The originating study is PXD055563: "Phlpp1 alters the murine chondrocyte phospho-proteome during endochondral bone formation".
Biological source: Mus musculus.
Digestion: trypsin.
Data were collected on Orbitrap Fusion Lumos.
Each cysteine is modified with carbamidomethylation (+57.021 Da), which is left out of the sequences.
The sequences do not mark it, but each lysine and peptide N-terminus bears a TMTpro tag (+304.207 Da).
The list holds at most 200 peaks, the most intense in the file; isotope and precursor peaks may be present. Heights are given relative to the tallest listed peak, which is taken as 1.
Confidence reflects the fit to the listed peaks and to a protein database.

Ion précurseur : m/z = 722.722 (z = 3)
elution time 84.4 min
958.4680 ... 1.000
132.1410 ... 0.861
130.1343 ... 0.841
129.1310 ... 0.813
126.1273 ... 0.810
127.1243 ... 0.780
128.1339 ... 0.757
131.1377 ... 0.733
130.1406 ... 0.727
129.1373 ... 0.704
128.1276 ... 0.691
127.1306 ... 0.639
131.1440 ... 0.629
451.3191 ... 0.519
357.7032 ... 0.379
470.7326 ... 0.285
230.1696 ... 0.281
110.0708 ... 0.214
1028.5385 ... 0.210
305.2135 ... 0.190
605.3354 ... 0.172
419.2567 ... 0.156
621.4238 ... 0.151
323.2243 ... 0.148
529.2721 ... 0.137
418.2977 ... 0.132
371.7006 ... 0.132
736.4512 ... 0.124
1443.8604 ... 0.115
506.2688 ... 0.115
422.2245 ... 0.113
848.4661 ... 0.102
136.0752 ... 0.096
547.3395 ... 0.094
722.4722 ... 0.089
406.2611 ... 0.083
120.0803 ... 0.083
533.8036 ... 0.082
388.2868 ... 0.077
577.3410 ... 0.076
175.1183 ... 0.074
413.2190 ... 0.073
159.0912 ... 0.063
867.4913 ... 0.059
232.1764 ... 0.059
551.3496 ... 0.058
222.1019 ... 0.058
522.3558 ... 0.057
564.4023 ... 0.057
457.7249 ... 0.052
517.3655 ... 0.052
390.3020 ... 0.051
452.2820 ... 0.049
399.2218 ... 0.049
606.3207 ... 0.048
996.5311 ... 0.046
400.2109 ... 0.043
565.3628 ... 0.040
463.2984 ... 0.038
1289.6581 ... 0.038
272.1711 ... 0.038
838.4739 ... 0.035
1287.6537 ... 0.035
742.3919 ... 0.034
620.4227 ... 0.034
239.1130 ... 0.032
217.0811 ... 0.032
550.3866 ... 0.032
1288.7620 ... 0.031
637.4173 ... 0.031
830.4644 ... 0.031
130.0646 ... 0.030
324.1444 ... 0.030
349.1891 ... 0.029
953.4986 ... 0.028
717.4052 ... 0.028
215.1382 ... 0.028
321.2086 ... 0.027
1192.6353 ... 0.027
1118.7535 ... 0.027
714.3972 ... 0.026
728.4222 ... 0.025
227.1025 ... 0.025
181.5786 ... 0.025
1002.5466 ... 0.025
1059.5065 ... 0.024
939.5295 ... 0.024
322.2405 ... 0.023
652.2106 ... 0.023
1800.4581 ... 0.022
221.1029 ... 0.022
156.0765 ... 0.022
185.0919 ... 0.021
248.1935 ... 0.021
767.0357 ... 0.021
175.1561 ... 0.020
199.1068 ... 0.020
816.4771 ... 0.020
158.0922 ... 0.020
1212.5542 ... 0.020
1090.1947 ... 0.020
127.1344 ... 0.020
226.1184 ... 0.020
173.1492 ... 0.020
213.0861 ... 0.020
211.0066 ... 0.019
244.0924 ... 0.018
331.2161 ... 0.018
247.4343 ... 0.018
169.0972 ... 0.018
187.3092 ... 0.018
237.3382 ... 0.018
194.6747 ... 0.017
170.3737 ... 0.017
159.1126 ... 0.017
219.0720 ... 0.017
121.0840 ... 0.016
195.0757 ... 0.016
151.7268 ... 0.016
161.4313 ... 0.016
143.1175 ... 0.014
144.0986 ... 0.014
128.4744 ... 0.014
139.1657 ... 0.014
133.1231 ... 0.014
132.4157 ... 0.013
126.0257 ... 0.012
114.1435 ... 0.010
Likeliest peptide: NWHTDVIEMN(deam)GIK
Confidence: 0.99
Mods: deamidation on N10 | Calculated monoisotopic mass: 2165.1436 Da | Share of listed intensity explained: 75% | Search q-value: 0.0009 | Taxon: Mus musculus | Neutral mass: 2165.144 Da
Peak annotations: imm. H = 110.0708, tag reporter = 126.1273, tag reporter = 127.1243, tag reporter = 127.1306, tag reporter = 127.1344, tag reporter = 128.1276, tag reporter = 128.1339, tag reporter = 129.1310, tag reporter = 129.1373, tag reporter = 130.1343, tag reporter = 130.1406, tag reporter = 131.1377, tag reporter = 131.1440, tag reporter = 132.1410, imm. W = 159.0912, int TD = 217.0811, int HT-H2O = 221.1029, int HT = 239.1130, cleaved tag = 305.2135, int WH = 324.1444, b3^2 = 371.7006, b4-H2O^2 = 413.2190, b1 = 419.2567, b4^2 = 422.2245, y1 = 451.3191, b5-H2O^2 = 470.7326, b6^2 = 529.2721, y2 = 564.4023, a2 = 577.3410, b2 = 605.3354, y3 = 621.4238, a3 = 714.3972, y4 = 736.4512, b3 = 742.3919, y5 = 867.4913, b5 = 958.4680, y6 = 996.5311